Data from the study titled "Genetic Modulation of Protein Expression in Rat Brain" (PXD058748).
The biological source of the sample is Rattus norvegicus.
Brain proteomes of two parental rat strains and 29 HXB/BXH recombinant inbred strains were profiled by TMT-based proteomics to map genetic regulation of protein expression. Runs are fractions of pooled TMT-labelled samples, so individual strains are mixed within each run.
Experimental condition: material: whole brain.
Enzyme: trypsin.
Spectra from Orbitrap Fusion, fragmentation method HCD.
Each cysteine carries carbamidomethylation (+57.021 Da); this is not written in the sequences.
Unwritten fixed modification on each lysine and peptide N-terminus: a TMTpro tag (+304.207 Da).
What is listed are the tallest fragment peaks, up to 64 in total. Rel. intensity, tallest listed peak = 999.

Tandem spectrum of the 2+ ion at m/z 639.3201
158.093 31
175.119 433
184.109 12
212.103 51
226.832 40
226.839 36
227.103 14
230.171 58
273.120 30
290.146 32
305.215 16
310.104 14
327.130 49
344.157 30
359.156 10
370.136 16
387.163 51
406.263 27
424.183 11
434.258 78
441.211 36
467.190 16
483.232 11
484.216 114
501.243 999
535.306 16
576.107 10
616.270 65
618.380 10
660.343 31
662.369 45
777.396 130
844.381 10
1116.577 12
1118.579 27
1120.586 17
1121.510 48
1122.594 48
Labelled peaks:
- y1, 175.119
- y2, 290.146
- y4, 501.243
- y5, 616.270
- y7, 844.381
- b1, 434.258
- b3, 662.369
- b4, 777.396
- y1-NH3, 158.093
- y2-NH3, 273.120
- y3-NH3, 387.163
- y4-H2O, 483.232
- y4-NH3, 484.216
- a1, 406.263
- int. PN-CO, 184.109
- int. PN, 212.103
- int. DPN, 327.130
- tag ion, 305.215
Possible peptides: {"EIDDPNDR": "almost certain, 99%"}
Molecular formula: C46[13C]7H85N13[15N]2O21
Calculated mass: 1276.6220 Da
Share of listed intensity explained: 81%
Species: Rattus norvegicus
Order not fixed by the main ion series: I2-D3, P5-N6